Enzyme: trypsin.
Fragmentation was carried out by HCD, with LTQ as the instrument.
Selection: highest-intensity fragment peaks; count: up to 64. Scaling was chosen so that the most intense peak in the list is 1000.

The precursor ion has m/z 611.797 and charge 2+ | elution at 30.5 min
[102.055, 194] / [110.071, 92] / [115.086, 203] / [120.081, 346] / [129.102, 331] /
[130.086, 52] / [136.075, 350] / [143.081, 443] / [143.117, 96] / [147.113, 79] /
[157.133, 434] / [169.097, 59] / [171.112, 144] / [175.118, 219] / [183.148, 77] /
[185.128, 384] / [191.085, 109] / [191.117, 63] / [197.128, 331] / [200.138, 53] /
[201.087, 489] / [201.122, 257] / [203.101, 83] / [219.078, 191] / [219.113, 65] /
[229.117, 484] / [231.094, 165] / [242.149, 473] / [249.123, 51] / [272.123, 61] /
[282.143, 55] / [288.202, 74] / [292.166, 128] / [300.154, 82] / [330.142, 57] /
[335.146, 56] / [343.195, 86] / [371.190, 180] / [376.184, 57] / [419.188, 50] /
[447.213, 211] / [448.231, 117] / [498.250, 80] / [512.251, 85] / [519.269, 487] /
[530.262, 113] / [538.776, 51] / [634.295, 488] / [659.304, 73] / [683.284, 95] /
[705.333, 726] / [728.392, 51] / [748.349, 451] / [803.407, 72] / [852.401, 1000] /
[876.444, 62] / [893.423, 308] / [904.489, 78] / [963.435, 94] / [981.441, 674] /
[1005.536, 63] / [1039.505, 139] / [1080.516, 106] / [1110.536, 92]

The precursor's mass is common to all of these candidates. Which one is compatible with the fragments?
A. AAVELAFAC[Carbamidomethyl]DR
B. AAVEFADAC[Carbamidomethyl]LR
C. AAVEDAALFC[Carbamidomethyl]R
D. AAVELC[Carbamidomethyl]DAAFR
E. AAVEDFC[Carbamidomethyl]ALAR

Candidate B.

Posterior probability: 99%
Assignments: y1 +R at 175.12 | y2 +L at 288.20 | y3 +C[Carbamidomethyl] at 448.23 | y4 +A at 519.27 | y5 +D at 634.30 | y6 +A at 705.33 | y7 +F at 852.40 | y8 +E at 981.44 | y9 +V at 1080.52 | b2 +AA at 143.08 | b3 +V at 242.15 | b4 +E at 371.19 | y8-H2O at 963.44 | a2 at 115.09 | a4 at 343.20 | int AV-CO at 143.12 | int AV at 171.11 | int FA-CO at 191.12 | int VE-CO at 201.12 | int FA at 219.11 | int VE at 229.12 | int AVE-H2O at 282.14 | int AVE at 300.15 | int VEF at 376.18 | E immonium at 102.06 | F immonium at 120.08